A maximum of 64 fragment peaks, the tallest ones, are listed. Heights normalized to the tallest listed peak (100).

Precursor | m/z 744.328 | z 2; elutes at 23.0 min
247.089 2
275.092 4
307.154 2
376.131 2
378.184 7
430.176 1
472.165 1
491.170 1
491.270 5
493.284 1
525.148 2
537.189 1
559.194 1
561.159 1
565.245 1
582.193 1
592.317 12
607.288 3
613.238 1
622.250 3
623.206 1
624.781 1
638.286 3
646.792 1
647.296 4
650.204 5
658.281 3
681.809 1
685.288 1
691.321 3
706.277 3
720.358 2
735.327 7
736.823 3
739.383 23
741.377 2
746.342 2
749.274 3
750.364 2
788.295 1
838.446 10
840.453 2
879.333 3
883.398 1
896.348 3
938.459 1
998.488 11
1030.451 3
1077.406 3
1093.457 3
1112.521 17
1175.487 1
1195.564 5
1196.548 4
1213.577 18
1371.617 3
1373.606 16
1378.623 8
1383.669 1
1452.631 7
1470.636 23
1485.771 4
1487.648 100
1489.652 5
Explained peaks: a(2)+ (247.09), b(3)+ (376.13), y(3)+ (378.18), b(4)-H2O+ (472.17), y(4)+ (491.27), y(5)+ (592.32), y(10)++ (607.29), b(5)+ (650.20), precursor-H2O++ (735.33), y(6)+ (739.38), b(6)+ (749.27), y(7)+ (838.45), b(7)-NH3+ (879.33), b(7)+ (896.35), y(8)+ (998.49), b(9)-NH3+ (1093.46), y(9)+ (1112.52), y(10)-H2O+ (1195.56), y(10)-NH3+ (1196.55), y(10)+ (1213.58), y(11)+ (1373.61), precursor+ (1487.65)
Matches:
1. NC[Carbamidomethyl]TNC[Carbamidomethyl]VFTIAC[Carbamidomethyl]K, probability 99%
Mods: carbamidomethylation on C2, carbamidomethylation on C5 and carbamidomethylation on C11
Elemental formula: C60H98N18O20S3

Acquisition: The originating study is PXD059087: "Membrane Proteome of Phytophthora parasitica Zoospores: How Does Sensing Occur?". The analysed material came from Phytophthora nicotianae. Sample details: material: zoospore flagella membrane fraction; time: zoospore stage; medium: V8 liquid medium, then 2% water agar for 7 days, zoospores released in water; extract: membrane-enriched (Mem-PER), SDS-PAGE gel band in-gel tryptic digest. Enzymatic digestion was performed using trypsin. The peptides were measured on timsTOF Pro.